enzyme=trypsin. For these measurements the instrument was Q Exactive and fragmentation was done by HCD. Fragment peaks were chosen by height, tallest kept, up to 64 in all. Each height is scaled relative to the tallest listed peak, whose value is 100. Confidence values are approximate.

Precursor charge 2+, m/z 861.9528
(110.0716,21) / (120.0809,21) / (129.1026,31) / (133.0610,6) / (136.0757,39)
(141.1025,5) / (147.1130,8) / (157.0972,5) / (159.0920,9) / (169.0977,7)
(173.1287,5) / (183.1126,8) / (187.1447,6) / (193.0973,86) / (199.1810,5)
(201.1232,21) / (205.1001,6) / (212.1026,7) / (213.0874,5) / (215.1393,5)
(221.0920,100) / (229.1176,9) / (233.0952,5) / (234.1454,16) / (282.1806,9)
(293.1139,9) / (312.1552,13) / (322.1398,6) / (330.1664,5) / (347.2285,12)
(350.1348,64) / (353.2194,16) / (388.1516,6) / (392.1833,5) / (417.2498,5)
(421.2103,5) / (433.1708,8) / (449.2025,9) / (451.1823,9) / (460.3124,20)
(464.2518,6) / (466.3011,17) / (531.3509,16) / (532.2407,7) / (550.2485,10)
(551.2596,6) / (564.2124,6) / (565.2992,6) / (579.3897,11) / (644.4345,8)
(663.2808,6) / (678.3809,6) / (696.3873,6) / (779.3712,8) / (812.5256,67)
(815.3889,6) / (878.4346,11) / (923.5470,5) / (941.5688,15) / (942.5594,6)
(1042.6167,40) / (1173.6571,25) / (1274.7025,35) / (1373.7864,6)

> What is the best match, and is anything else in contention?
GYEVTMTEPALALLSK (confidence 0.99)

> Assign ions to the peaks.
221.09 b_2 | 193.10 a_2 | 812.53 y_8 | 350.13 b_3 | 1042.62 y_10 | 136.08 Y immonium | 1274.70 y_12 | 129.10 y_1-H2O | 1173.66 y_11 | 201.12 internal VT | 460.31 y_4 | 466.30 internal PALAL | 531.35 y_5 | 234.15 y_2 | 353.22 internal PALA | 941.57 y_9 | 312.16 internal EVT-H2O | 347.23 y_3 | 579.39 internal PALALL | 550.25 b_5 | 293.11 internal YE | 229.12 internal EV | 282.18 internal PAL | 449.20 b_4 | 644.43 y_6 | 183.11 internal VT-H2O | 147.11 y_1 | 532.24 b_5-H2O | 169.10 internal PA | 322.14 a_3 | 678.38 y_13-H2O++ | 663.28 b_6-H2O | 205.10 internal TM-CO | 233.10 internal TM | 421.21 a_4 | 141.10 internal PA-CO | 392.18 internal YEV | 330.17 internal EVT | 173.13 internal VT-CO

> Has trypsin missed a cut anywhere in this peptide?
No, none.

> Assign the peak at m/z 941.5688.
m/z 941.5688 is y_9: the last 9 residues (EPALALLSK), charge 1+.

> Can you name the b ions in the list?
b2, b3, b4 and b5.

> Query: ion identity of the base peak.
The ion observed at m/z 221.0920 is b_2. It represents the first 2 residues (GY), charge 1+.